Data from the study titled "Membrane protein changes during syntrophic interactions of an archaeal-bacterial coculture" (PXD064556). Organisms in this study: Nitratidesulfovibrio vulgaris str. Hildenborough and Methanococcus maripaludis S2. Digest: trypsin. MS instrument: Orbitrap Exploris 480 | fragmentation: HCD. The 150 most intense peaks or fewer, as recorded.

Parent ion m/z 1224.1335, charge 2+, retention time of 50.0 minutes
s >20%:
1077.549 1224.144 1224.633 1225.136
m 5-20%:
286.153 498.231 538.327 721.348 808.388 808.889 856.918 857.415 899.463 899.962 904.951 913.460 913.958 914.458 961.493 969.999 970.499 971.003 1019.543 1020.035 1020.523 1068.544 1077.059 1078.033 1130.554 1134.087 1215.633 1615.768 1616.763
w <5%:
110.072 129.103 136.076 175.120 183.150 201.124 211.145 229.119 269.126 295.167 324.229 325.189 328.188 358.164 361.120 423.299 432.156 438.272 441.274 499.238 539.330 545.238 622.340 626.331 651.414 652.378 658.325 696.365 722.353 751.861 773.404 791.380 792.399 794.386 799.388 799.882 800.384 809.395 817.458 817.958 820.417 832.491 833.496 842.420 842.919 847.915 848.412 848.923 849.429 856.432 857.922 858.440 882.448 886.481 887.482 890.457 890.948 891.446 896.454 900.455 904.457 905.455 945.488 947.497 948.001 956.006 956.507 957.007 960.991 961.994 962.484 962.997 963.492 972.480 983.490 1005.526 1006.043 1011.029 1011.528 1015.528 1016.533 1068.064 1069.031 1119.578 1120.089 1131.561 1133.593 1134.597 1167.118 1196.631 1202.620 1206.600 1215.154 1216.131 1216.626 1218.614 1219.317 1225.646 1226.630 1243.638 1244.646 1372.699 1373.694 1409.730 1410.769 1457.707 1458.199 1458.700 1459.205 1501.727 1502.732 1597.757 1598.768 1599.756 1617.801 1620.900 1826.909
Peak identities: 136.076 = imm. Y, 183.150 = internal PL-CO, 201.124 = internal DL-CO, 211.145 = internal PL, 229.119 = internal DL, 269.126 = b2-NH3, 286.153 = b2, 295.167 = y2, 324.229 = internal PLL, 325.189 = internal NPL, 328.188 = internal LVD, 358.164 = internal LED, 423.299 = internal PLLV, 438.272 = internal NPLL, 441.274 = internal LLVD, 498.231 = b4, 499.238 = b4 M+1, 538.327 = internal PLLVD, 539.330 = internal PLLVD M+1, 622.340 = y5, 626.331 = b5, 651.414 = internal PLLVDI, 773.404 = b6, 799.388 = b13-H2O++, 799.882 = b13-NH3++, 800.384 = b13-NH3++ M+1, 808.388 = b13++, 808.889 = b13++ M+1, 809.395 = b13++ M+2, 832.491 = y7, 833.496 = y7 M+1, 847.915 = b14-H2O++, 848.412 = b14-NH3++, 856.918 = b14++, 857.415 = b14++ M+1, 857.922 = b14++ M+2, 886.481 = b7, 887.482 = b7 M+1, 904.457 = b15-H2O++, 904.951 = b15-NH3++, 905.455 = b15-NH3++ M+1, 913.460 = b15++, 913.958 = b15++ M+1, 914.458 = b15++ M+2, 960.991 = b16-H2O++, 961.493 = b16-NH3++, 961.994 = b16-NH3++ M+1, 969.999 = b16++, 970.499 = b16++ M+1, 971.003 = b16++ M+2, 1011.029 = b17-NH3++, 1011.528 = b17-NH3++ M+1, 1015.528 = b8, 1016.533 = b8 M+1, 1019.543 = b17++, 1068.544 = b18-NH3++, 1077.059 = b18++, 1130.554 = b9, 1131.561 = b9 M+1, 1133.593 = b19++, 1134.087 = b19++ M+1, 1134.597 = b19++ M+2, 1243.638 = b10, 1244.646 = b10 M+1, 1372.699 = b11, 1373.694 = b11 M+1, 1501.727 = b12, 1502.732 = b12 M+1, 1597.757 = b13-H2O, 1615.768 = b13, 1616.763 = b13 M+1
Sequence: ERPDKFLEDLEENPLLVDIY
Estimated probability: 0.99
Other possibilities: none
Mods: none
Elemental formula: C111H171N25O37
Theoretical neutral mass: 2446.2268 Da
Precursor mass error: +10.5 ppm
Intensity explained: 47%
Protein match: DNA-directed RNA polymerase subunit beta' (rpoC, Q727C6)
Protein's organism: Nitratidesulfovibrio vulgaris
Precursor neutral mass: 2446.252 Da
Order not shown by the fragments: E1-R2, P3-D4